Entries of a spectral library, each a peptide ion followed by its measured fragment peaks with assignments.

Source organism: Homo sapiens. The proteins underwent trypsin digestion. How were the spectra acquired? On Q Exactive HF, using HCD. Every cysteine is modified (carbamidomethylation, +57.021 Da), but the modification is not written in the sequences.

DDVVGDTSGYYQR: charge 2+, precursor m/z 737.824
• 126.055 3
• 129.102 2 "int(VG-CO)"
• 136.075 3 "immonium Y"
• 157.097 3 "int(VG)"
• 157.133 3
• 171.149 12
• 175.118 14 "y1"
• 185.055 4
• 203.066 8 "a2"
• 204.087 3
• 217.081 3 "int(DT)"
• 231.061 44 "b2"
• 302.136 16 "a3"
• 303.174 3 "y2"
• 330.129 69 "b3"
• 429.199 8 "b4"
• 466.240 8 "y3"
• 629.302 4 "y4"
• 631.318 4
• 686.323 17 "y5"
• 745.363 4
• 773.355 22 "y6"
• 874.408 32 "y7"
• 945.477 11
• 989.432 18 "y8"
• 1028.430 9 "y9-H2O"
• 1046.454 100 "y9"
• 1145.521 37 "y10"
Conf.: firm